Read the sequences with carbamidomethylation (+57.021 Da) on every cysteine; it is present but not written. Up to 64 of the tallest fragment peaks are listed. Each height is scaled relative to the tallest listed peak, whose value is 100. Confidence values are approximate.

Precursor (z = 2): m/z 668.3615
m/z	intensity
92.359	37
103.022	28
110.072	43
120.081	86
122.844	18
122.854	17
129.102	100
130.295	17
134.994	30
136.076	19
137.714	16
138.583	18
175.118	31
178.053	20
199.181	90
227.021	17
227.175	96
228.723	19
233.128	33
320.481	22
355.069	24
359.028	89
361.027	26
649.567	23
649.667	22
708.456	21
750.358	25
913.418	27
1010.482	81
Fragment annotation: {"y(1)": 175.118, "y(6)": 750.358, "y(7)": 913.418, "y(8)": 1010.482, "b(2)": 227.175, "a(2)": 199.181, "immonium Y": 136.076}
Sequences that fit:
1. LLVPYMMEAIR (99%)
Modifications: none
Calculated monoisotopic mass: 1334.7091 Da
Error: -0.5 ppm
Share of listed intensity explained: 34%
Bond coverage: 5 of 10
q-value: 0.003

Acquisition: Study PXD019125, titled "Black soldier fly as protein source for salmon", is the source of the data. The material is from Salmo salar. The study tested how diets with graded levels of black soldier fly larvae meal or paste, replacing part of the protein of a fishmeal and plant protein control diet, affect gut health, immune response and the skin mucus proteome of pre-smolt Atlantic salmon. Seven diets (two controls, three larvae meal levels, two larvae paste levels) were fed to triplicate tanks for seven weeks, and skin mucus from three fish per diet was analysed by label-free proteomics. The sample: material: skin mucus; time: 7 weeks of feeding. The proteins underwent trypsin digestion. Mass spectrometer: Q Exactive. Fragmentation method: HCD.